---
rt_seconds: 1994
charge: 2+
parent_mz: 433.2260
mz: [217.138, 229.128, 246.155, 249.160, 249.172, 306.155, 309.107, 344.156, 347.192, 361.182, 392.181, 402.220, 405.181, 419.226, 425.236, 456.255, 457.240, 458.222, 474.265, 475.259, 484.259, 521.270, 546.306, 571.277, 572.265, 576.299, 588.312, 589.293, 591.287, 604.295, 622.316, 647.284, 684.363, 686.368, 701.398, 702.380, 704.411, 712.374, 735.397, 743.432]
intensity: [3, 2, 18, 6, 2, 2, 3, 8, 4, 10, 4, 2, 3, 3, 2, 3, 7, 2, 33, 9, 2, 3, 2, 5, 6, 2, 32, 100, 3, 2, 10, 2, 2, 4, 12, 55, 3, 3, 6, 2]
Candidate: YLN(+0.98)LDAR [very high]
Theoretical neutral mass: 864.4341 Da; Precursor mass error: +3.8 ppm; Cleavages seen: 5 of 6; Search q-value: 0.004; Precursor neutral mass: 864.437 Da
Assigned peaks: y2 = 246.16 | y3 = 361.18 | y4 = 474.27 | y5 = 589.29 | y6 = 702.38 | b3 = 392.18 | y2-NH3 = 229.13 | y3-NH3 = 344.16 | y4-H2O = 456.26 | y4-NH3 = 457.24 | y5-H2O = 571.28 | y5-NH3 = 572.27 | y6-H2O = 684.36 | a2 = 249.16

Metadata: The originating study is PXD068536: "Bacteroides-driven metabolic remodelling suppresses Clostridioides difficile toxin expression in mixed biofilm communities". The sample originates from Phocaeicola dorei CL02T00C15. Experimental condition: strain: CL02T00C15; medium: SAB+ broth. Proteins were proteolysed with trypsin. Acquisition instrument: timsTOF Pro.